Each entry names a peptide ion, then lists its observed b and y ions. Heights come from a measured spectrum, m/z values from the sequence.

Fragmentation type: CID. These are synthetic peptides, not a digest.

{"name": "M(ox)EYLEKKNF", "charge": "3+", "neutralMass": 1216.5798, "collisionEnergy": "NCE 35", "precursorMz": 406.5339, "mz_array": [941.509, 938.465, 810.370, 778.446, 682.275, 665.362, 536.319, 535.779, 526.758, 471.258, 469.736, 440.149, 408.224, 389.727, 333.184, 280.129, 277.085, 268.663, 166.086], "intensity_array": [4, 2, 5, 45, 45, 26, 572, 718, 430, 1000, 61, 41, 3, 744, 285, 38, 125, 392, 125], "ann": ["y7+", "b7+", "b6+", "y6+", "b5+", "y5+", "y4+", "y8++", "b8++", "y7++", "b7++", "b3+", "y3+", "y6++", "y5++", "y2+", "b2+", "y4++", "y1+"]}

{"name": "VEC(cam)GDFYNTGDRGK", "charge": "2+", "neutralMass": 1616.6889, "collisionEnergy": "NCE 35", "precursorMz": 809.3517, "mz_array": [1518.628, 1471.591, 1414.569, 1389.585, 1258.468, 1229.555, 1172.533, 1143.441, 1086.420, 1057.506, 985.372, 910.438, 871.329, 759.818, 747.374, 736.299, 708.266, 707.788, 695.296, 633.331, 615.281, 586.770, 561.197, 532.284, 529.257, 475.262, 455.723, 446.170, 389.149, 374.191, 360.235, 229.118], "intensity_array": [3, 19, 32, 94, 77, 154, 56, 4, 21, 441, 27, 243, 51, 177, 239, 21, 43, 7, 1000, 133, 68, 21, 101, 99, 47, 19, 5, 5, 46, 4, 130, 5], "ann": ["y13+", "b13+", "b12+", "y12+", "b11+", "y11+", "y10+", "b10+", "b9+", "y9+", "b8+", "y8+", "b7+", "y13++", "y7+", "b13++", "b6+", "b12++", "y12++", "y6+", "y11++", "y10++", "b5+", "y5+", "y9++", "y4+", "y8++", "b4+", "b3+", "y7++", "y3+", "b2+"]}

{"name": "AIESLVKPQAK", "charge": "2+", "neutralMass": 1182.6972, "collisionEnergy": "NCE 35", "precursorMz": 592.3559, "mz_array": [1037.599, 999.583, 966.562, 870.541, 838.503, 783.509, 741.451, 670.425, 613.356, 571.356, 556.837, 519.303, 514.287, 500.295, 443.261, 435.774, 401.203, 392.258, 371.229, 346.208, 335.716, 314.171, 286.182, 218.150, 185.128], "intensity_array": [209, 375, 54, 388, 14, 223, 67, 904, 171, 662, 131, 41, 196, 1000, 666, 441, 262, 40, 21, 31, 7, 64, 5, 41, 98], "ann": ["b10+", "y9+", "b9+", "y8+", "b8+", "y7+", "b7+", "y6+", "b6+", "y5+", "y10++", "b10++", "b5+", "y9++", "y4+", "y8++", "b4+", "y7++", "b7++", "y3+", "y6++", "b3+", "y5++", "y2+", "b2+"]}

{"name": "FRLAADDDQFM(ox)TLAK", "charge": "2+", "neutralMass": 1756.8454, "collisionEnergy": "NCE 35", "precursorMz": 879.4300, "mz_array": [1611.747, 1610.784, 1540.710, 1454.683, 1427.626, 1341.599, 1326.578, 1270.562, 1199.525, 1179.543, 1084.498, 1032.474, 969.471, 904.416, 854.444, 806.377, 789.389, 770.859, 726.385, 714.317, 674.362, 671.303, 663.793, 600.266, 590.275, 579.317, 559.335, 516.741, 488.298, 485.239, 452.712, 432.282, 417.261, 395.198, 331.234, 304.177], "intensity_array": [193, 3, 224, 93, 70, 62, 176, 54, 71, 279, 539, 232, 422, 1000, 443, 126, 769, 73, 81, 125, 991, 5, 47, 18, 65, 49, 104, 22, 100, 2, 7, 106, 48, 4, 55, 82], "ann": ["b14+", "y14+", "b13+", "y13+", "b12+", "y12+", "b11+", "y11+", "y10+", "b10+", "y9+", "b9+", "y8+", "b8+", "y7+", "b14++", "b7+", "b13++", "y6+", "b12++", "b6+", "y12++", "b11++", "y10++", "b10++", "y5+", "b5+", "b9++", "b4+", "y8++", "b8++", "y4+", "b3+", "b7++", "y3+", "b2+"]}

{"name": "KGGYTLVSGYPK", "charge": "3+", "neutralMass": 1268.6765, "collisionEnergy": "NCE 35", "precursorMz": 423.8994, "mz_array": [864.483, 863.462, 806.441, 763.435, 719.409, 650.351, 620.340, 571.298, 562.293, 551.282, 542.787, 514.277, 513.766, 507.256, 464.250, 432.745, 432.235, 407.229, 406.208, 403.724, 382.221, 360.208, 325.679, 310.674, 276.145, 254.132, 244.166, 243.145, 232.629, 204.118, 186.124, 147.113, 136.074], "intensity_array": [1, 2, 1, 5, 183, 342, 919, 87, 167, 1000, 13, 88, 88, 242, 382, 4, 4, 44, 76, 243, 40, 616, 664, 135, 364, 19, 31, 4, 2, 2, 2, 14, 3], "ann": ["y8+", "b9+", "b8+", "y7+", "b7+", "y6+", "b6+", "y11++", "b11++", "y5+", "y10++", "y9++", "b10++", "b5+", "y4+", "y8++", "b9++", "y3+", "b4+", "b8++", "y7++", "b7++", "y6++", "b6++", "y5++", "b5++", "y2+", "b3+", "y4++", "y3++", "b2+", "y1+", "immonium Y"]}

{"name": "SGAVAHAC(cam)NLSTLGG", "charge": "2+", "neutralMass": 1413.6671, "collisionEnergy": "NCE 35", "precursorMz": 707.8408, "mz_array": [1282.621, 1199.584, 1169.537, 1100.515, 1068.489, 1029.478, 981.457, 892.419, 868.373, 821.382, 754.330, 670.325, 664.325, 661.352, 641.814, 600.296, 594.299, 585.272, 547.309, 534.748, 523.262, 515.243, 491.232, 434.225, 386.203, 347.193, 315.166, 246.145], "intensity_array": [5, 8, 281, 51, 233, 33, 654, 25, 88, 21, 92, 922, 10, 684, 1000, 17, 35, 320, 102, 49, 23, 4, 81, 217, 17, 79, 10, 103], "ann": ["b13+", "y12+", "b12+", "y11+", "b11+", "y10+", "b10+", "y9+", "b9+", "y8+", "b8+", "b14++", "y14++", "y7+", "b13++", "y12++", "b7+", "b12++", "y6+", "b11++", "b6+", "y10++", "b10++", "y5+", "b5+", "y4+", "b4+", "y3+"]}